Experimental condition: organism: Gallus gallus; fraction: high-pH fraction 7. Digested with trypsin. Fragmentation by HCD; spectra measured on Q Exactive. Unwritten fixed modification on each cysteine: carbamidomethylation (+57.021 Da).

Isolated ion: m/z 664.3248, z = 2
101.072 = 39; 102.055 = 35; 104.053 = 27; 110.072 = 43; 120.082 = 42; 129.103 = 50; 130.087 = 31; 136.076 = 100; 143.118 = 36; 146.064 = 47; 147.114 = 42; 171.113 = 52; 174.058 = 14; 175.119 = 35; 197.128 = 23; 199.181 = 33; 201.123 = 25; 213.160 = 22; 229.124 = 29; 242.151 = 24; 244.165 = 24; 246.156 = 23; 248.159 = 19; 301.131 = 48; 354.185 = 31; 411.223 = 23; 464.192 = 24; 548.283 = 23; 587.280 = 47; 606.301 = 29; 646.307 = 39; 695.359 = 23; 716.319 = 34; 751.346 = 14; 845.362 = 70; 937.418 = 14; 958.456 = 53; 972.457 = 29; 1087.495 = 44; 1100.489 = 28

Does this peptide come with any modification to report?
Negative.

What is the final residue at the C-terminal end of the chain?
Lysine (K)

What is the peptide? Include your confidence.
LGNANYFHYTK, firm

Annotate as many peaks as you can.
110.072 imm. H, 120.082 imm. F, 129.103 y1-H2O, 130.087 y1-NH3, 136.076 imm. Y, 143.118 a2, 147.114 y1, 171.113 b2, 248.159 y2, 411.223 y3, 548.283 y4, 695.359 y5, 972.457 y7
Probably co-isolated: AAVELEEPEDAR, 2+, precursor 664.82. Ions: 175.119 y1, 242.151 b3, 246.156 y2, 587.280 y5, 716.319 y6, 845.362 y7, 1087.495 y9